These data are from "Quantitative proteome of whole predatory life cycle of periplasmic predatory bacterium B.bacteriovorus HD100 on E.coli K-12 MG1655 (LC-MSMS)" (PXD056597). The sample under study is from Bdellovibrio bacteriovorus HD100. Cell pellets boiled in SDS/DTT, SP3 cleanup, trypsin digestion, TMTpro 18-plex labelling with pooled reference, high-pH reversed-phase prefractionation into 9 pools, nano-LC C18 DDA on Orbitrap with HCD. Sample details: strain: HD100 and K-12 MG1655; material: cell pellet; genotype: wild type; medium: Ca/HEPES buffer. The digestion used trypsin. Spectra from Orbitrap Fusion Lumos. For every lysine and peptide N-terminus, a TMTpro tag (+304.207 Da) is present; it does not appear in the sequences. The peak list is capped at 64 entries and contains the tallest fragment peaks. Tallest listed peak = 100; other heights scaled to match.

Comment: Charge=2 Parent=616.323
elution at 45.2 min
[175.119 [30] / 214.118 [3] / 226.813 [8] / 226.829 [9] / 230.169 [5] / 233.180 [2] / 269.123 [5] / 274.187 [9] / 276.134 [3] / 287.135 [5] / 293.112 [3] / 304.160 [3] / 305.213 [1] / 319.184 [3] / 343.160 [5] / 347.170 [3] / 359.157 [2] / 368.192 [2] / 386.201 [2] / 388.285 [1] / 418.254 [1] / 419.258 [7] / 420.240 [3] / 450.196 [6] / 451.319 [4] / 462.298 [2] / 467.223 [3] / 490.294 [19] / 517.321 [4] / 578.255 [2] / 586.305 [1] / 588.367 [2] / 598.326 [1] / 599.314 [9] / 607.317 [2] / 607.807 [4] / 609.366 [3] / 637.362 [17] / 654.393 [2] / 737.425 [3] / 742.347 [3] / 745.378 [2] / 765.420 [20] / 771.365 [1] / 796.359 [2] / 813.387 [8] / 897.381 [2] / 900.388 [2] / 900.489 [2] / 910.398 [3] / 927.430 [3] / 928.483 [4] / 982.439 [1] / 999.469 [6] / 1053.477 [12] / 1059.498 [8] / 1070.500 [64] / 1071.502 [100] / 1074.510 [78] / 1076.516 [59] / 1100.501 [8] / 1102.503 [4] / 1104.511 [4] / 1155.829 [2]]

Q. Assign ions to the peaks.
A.
175.12: y1 +R
304.16: y2 +E
467.22: y3 +Y
742.35: y5 +FQ
813.39: y6 +A
419.26: b1 +N
490.29: b2 +A
637.36: b3 +F
765.42: b4 +Q
928.48: b5 +Y
287.14: y2-NH3
450.20: y3-NH3
578.26: y4-NH3
796.36: y6-NH3
462.30: a2
609.37: a3
737.43: a4
900.49: a5
607.32: parent-H2O++
607.81: parent-NH3++
347.17: int(AFQ)
305.21: whole tag

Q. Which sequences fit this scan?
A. NAFQYER
Assignment confidence: 99%

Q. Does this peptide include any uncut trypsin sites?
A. Missed cleavages: none.

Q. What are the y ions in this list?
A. y1, y2, y3, y5 and y6.

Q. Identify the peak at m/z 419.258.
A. The identity of the m/z 419.258 peak is b1: the first residue (N), charge 1+.

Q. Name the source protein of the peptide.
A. Amine oxidase, flavin-containing (Bd2540, Q6MK71), residues 185 to 191.